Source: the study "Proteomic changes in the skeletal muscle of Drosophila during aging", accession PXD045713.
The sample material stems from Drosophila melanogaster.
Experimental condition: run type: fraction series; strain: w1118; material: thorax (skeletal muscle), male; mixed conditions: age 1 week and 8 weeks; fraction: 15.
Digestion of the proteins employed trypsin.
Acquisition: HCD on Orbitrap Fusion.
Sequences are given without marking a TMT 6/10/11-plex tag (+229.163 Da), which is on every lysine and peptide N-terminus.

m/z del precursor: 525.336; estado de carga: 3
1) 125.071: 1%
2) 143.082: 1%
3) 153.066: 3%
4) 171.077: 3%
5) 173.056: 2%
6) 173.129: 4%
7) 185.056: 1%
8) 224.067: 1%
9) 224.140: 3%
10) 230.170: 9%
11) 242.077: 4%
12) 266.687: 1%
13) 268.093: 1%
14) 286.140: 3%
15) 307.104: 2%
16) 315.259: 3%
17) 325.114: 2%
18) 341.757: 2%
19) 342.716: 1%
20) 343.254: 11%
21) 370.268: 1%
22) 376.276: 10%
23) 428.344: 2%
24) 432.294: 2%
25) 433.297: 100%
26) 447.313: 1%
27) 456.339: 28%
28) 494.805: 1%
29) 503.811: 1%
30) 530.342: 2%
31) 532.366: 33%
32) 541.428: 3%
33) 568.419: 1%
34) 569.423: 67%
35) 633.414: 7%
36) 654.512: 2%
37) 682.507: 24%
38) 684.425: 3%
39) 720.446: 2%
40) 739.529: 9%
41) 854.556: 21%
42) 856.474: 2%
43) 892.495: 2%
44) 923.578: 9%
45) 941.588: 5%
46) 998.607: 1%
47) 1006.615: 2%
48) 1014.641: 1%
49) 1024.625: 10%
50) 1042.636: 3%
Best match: LILIGDSTVGK [99%]
Mods: only the fixed ones | Elemental formula: C66[13C]8H130N14[15N]2O20 | Calculated monoisotopic mass: 1572.9856 Da | Share of listed intensity explained: 88% | Protein: RE37651p (Rab39, Q8SYS5) | Position in protein: 12-22 | Measured neutral mass: 1572.986 Da
Assigned peaks: 173.056 [int(GD)]; 230.170 [whole tag]; 266.687 [y(3)²⁺]; 286.140 [int(IGD)]; 315.259 [a(1)]; 343.254 [b(1)]; 376.276 [y(1)]; 428.344 [a(2)]; 433.297 [y(2)]; 456.339 [b(2)]; 532.366 [y(3)]; 541.428 [a(3)]; 569.423 [b(3)]; 633.414 [y(4)]; 654.512 [a(4)]; 682.507 [b(4)]; 720.446 [y(5)]; 739.529 [b(5)]; 854.556 [b(6)]; 892.495 [y(7)]; 923.578 [b(7)-H2O]; 941.588 [b(7)]; 1014.641 [a(8)]; 1024.625 [b(8)-H2O]; 1042.636 [b(8)]